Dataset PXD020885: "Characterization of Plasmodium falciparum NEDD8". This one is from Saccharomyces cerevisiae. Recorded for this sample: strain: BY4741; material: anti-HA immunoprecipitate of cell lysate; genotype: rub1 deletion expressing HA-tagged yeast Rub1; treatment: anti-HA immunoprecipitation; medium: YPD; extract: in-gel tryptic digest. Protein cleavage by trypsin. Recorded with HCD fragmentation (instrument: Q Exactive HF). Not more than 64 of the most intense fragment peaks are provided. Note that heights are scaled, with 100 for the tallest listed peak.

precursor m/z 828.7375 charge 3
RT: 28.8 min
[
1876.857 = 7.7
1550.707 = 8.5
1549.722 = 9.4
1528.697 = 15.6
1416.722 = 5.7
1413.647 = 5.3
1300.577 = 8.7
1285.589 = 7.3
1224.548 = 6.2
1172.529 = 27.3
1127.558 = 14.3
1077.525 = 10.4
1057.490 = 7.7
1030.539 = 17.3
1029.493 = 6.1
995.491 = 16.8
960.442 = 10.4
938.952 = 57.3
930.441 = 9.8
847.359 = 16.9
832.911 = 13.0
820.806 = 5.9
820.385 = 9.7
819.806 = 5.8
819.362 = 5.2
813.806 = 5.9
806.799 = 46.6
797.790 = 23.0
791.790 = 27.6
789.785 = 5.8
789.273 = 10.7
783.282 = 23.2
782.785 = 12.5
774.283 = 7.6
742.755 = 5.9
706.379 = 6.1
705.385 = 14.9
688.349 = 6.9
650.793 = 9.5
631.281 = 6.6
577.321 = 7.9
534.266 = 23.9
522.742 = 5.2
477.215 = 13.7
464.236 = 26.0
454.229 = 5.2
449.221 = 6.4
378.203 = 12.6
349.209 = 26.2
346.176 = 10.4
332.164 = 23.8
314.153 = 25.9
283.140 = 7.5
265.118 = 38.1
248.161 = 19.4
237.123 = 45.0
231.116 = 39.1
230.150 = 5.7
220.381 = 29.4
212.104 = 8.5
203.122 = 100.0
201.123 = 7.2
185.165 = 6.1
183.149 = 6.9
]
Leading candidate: MVTYLPDEDRYAPIDQIDTTK - 0.99
Modified residues: none
Formula: C109H170N26O38S
Theoretical neutral mass: 2483.1890 Da
Bond coverage: 12 of 20
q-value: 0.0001
Protein's organism: Saccharomyces cerevisiae
Order not shown by the fragments: M1-V2, P6-D7, E8-A12, P13-I14, T20-K21
Labelled peaks:
| m/z | ion |
|---|---|
| 201.12 | int. VT |
| 203.12 | a2 |
| 230.15 | y2-18 |
| 231.12 | b2 |
| 237.12 | int. TY-28 |
| 248.16 | y2 |
| 265.12 | int. TY |
| 314.15 | b3-18 |
| 332.16 | b3 |
| 349.21 | y3 |
| 378.20 | int. TYL |
| 454.23 | int. PIDQ |
| 464.24 | y4 |
| 477.22 | b4-18 |
| 577.32 | y5 |
| 688.35 | y6-17 |
| 705.39 | y6 |
| 820.39 | b7 |
| 832.91 | b14^2+ |
| 930.44 | y16-17^2+ |
| 938.95 | y16^2+ |
| 995.49 | y17^2+ |
| 1030.54 | y9 |
| 1127.56 | y19^2+ |